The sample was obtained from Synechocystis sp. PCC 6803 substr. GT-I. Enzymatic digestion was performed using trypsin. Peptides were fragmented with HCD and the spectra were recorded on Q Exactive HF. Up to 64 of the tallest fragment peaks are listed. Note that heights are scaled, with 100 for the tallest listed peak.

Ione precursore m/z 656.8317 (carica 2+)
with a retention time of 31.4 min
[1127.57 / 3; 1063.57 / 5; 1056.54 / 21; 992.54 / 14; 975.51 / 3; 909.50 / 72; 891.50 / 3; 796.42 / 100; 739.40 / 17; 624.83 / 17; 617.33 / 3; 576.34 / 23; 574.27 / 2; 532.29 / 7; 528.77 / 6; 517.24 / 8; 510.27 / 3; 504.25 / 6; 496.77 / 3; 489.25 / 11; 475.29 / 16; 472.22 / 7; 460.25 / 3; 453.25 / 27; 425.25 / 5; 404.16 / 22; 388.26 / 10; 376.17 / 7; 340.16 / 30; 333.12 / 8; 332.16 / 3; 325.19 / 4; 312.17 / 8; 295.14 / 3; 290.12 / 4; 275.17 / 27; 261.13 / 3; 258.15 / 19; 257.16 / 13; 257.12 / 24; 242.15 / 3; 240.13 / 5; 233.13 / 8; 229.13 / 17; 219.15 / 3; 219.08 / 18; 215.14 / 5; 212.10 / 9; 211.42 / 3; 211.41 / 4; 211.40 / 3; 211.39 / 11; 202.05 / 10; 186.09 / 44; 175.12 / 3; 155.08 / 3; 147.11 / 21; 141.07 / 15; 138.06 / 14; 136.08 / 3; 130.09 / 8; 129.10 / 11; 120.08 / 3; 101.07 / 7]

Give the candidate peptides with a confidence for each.
  GGAAM[Oxidation]LGYTSIQK, 99%

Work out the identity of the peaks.
101.07 imm(Q); 129.10 y1-H2O; 130.09 y1-NH3; 136.08 imm(Y); 147.11 y1; 186.09 b3; 219.08 internal-AM[Oxidation]; 229.13 a4; 233.13 internal-M[Oxidation]L-CO; 242.15 internal-IQ; 257.12 b4; 257.16 y2-H2O; 258.15 y2-NH3; 261.13 internal-M[Oxidation]L; 275.17 y2; 290.12 internal-AAM[Oxidation]; 332.16 internal-AM[Oxidation]L; 340.16 b5-CH4SO; 376.17 a5; 388.26 y3; 404.16 b5; 453.25 b6-CH4SO; 475.29 y4; 489.25 a6; 496.77 y9-CH4SO^2; 510.27 b7-CH4SO; 517.24 b6; 528.77 y9^2; 574.27 b7; 576.34 y5; 624.83 parent-CH4SO^2; 739.40 y6; 796.42 y7; 891.50 y8-H2O; 909.50 y8; 992.54 y9-CH4SO; 1056.54 y9; 1063.57 y10-CH4SO; 1127.57 y10

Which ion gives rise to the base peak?
That peak, m/z 796.42, is y7: the last 7 residues (GYTSIQK), charge 1+.

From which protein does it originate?
Sensory transduction histidine kinase (slr0073, Q55788), residues 63 to 75.

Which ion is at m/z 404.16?
m/z 404.16 = b5; the first 5 residues (GGAAM), charge 1+.

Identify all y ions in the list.
y1, y2, y3, y4, y5, y6, y7, y8, y9 and y10.